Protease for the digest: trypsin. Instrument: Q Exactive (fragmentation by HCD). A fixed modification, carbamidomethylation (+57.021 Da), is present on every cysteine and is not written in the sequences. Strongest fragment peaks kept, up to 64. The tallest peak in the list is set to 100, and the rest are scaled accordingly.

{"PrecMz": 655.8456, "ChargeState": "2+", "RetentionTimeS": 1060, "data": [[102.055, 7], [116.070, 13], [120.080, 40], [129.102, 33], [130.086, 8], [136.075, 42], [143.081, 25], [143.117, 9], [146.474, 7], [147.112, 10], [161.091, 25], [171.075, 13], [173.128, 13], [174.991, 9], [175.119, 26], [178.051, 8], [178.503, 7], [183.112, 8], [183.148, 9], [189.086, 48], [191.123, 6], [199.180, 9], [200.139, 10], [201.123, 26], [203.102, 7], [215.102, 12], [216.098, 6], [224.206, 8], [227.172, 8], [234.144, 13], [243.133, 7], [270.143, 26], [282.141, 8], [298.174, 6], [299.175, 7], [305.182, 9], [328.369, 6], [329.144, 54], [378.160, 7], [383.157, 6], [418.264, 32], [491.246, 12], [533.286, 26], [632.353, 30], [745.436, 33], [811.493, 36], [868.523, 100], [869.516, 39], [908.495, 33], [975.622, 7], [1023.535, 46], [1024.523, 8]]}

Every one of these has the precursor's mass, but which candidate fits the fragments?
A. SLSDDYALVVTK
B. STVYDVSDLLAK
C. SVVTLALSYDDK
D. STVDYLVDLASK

Option D: STVDYLVDLASK.

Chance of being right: 0.99
Assignments: b2+ 189.09, y9+ 1023.54, imm(Y) 136.08, y8+ 908.50, y7+ 745.44, y1-H2O+ 129.10, y4+ 418.26, y6+ 632.35, b3-H2O+ 270.14, y5+ 533.29, a2+ 161.09, b2-H2O+ 171.08, y2+ 234.14, int VDYL 491.25, y1+ 147.11, y3+ 305.18, y1-NH3+ 130.09